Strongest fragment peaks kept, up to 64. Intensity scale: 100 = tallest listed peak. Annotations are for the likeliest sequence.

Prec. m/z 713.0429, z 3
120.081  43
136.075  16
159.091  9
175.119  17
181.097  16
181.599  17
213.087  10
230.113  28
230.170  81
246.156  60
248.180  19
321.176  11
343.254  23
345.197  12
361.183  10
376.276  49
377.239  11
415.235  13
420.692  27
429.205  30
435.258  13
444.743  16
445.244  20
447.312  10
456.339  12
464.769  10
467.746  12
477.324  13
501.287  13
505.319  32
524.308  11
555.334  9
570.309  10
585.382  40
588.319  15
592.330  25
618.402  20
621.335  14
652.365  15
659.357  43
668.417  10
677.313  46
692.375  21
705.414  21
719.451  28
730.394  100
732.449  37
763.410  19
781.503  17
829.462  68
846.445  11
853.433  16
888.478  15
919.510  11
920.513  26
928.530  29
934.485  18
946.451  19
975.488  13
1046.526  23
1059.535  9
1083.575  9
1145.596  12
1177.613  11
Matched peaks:
| m/z | ion |
|---|---|
| 175.119 | y1 |
| 246.156 | y2 |
| 361.183 | y3 |
| 181.097 | y3 2+ |
| 621.335 | y5 |
| 692.375 | y6 |
| 763.410 | y7 |
| 345.197 | b1 |
| 501.287 | b3 |
| 588.319 | b4 |
| 659.357 | b5 |
| 730.394 | b6 |
| 829.462 | b7 |
| 928.530 | b8 |
| 846.445 | y8-CH4SO |
| 975.488 | y9-CH4SO |
| 1046.526 | y10-CH4SO |
| 1145.596 | y11-CH4SO |
| 570.309 | b4-H2O |
| 230.113 | SAA internal |
| 120.081 | immonium F |
| 230.170 | cleaved tag |
Rank 1: (+229.16)-DGVSAAVVVAEM(+15.99)AAFLDAR
Estimated confidence: secure, 99%
Molecular formula: C90[13C]4H154N23[15N]O30S; Calculated monoisotopic mass: 2136.1088 Da; Error: -0.9 ppm; Share of listed intensity explained: 46%; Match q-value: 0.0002; Neutral mass: 2136.107 Da; Order not fixed by the main ion series: G2-V3, V9-M12, F15-L16

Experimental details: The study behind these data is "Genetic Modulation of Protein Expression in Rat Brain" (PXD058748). Source species: Rattus norvegicus. Experimental condition: material: whole brain. Digestion was done with trypsin. Instrument and fragmentation method: Orbitrap Fusion, HCD.